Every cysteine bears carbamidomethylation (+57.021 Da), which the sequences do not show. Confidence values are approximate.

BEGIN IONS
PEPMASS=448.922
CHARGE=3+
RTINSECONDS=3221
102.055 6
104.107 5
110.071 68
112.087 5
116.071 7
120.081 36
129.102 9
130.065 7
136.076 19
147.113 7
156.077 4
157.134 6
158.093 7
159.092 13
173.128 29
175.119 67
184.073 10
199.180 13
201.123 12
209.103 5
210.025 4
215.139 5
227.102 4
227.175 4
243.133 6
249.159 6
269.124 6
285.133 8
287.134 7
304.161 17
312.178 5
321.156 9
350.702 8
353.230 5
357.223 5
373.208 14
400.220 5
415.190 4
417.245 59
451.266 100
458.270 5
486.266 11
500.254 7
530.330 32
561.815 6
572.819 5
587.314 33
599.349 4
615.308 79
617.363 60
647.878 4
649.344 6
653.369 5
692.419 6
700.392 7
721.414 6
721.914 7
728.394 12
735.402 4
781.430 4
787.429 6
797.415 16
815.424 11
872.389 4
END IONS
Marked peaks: 175.119 -> y1, 304.161 -> y2, 417.245 -> y3, 530.330 -> y4, 617.363 -> y5, 572.819 -> y9++, 201.123 -> b2, 357.223 -> b3, 486.266 -> b4, 615.308 -> b5, 728.394 -> b6, 815.424 -> b7, 158.093 -> y1-NH3, 287.134 -> y2-NH3, 400.220 -> y3-NH3, 599.349 -> y5-H2O, 797.415 -> b7-H2O, 173.128 -> a2, 458.270 -> a4, 587.314 -> a5, 787.429 -> a7, 199.180 -> internal LL-CO, 215.139 -> internal EI-CO, 227.175 -> internal LL, 243.133 -> internal EI, 415.190 -> internal REE, 102.055 -> Imm-E, 112.087 -> Imm-R-NH3
ID: SLREEISLLER [high, 99%]
Elemental formula: C57H101N17O20
Share of listed intensity explained: 55%
Protein: Coiled-coil domain containing 136 (CCDC136, A0AC11DPZ9)
Location: 119-129
Protein's organism: Ovis aries
Observed mass: 1343.744 Da

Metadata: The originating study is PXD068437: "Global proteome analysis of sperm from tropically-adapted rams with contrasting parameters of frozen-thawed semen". organism=Ovis aries. Washed sperm lysed in urea buffer, acetone-precipitated, reduced with DTT, alkylated with iodoacetamide, trypsin digested, C18 desalted; nano-UHPLC C18 with 170 min gradient, Q Exactive Plus, positive-mode DDA top-20 HCD, technical duplicates. Conditions of this sample: strain: hair sheep. Digestion enzyme: trypsin. MS instrument: Q Exactive Plus.